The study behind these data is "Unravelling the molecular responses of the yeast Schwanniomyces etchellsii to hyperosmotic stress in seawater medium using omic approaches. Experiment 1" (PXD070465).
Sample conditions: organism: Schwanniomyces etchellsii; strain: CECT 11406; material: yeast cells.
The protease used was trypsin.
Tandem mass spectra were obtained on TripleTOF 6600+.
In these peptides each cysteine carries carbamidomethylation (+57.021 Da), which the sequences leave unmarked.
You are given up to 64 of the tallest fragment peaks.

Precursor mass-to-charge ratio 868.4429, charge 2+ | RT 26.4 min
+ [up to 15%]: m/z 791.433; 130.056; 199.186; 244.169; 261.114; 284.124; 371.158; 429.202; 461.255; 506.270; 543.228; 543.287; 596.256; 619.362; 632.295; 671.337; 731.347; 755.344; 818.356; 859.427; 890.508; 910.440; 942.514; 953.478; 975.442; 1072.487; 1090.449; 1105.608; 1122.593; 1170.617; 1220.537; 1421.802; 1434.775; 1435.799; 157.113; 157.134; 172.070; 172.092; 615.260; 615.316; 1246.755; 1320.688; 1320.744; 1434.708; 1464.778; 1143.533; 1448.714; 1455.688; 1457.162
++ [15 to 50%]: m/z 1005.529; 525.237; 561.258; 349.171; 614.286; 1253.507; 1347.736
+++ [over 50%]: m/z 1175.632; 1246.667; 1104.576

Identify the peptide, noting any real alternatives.
* ATESTAAVDVTALEMVK (0.99)

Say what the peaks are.
1175.632 → y11
1246.667 → y12
1104.576 → y10
1005.529 → y9
561.258 → b6
614.286 → b7-H2O
1347.736 → y13
791.433 → y7
284.124 → b3-H2O
371.158 → b4-H2O
506.270 → y4
632.295 → b7
731.347 → b8
859.427 → parent-H2O++
890.508 → y8
1434.775 → y14
615.316 → y12-NH3++

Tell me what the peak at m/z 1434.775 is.
The peak at m/z 1434.775 is assigned to y14, which represents the last 14 residues (STAAVDVTALEMVK), charge 1+.